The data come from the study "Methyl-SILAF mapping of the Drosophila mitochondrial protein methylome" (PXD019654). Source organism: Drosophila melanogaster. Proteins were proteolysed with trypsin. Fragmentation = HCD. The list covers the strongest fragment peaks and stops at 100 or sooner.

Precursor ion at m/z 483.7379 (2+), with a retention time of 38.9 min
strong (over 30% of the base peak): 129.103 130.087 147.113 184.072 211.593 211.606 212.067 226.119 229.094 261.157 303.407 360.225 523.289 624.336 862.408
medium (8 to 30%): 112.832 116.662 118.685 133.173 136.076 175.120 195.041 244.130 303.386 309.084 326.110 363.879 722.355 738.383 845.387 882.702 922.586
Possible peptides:
#1 NNNTYVNK [0.99]
Molecular formula: C40H63N13O15
Calculated monoisotopic mass: 965.4567 Da
Error: +4.7 ppm
Explained intensity: 52%
Peak identities: 129.103 -> y1-H2O, 261.157 -> y2, 360.225 -> y3, 147.113 -> y1, 212.067 -> b2-NH3, 229.094 -> b2, 624.336 -> y5, 523.289 -> y4, 130.087 -> y1-NH3, 136.076 -> Y immonium, 244.130 -> y2-NH3, 738.383 -> y6, 326.110 -> b3-NH3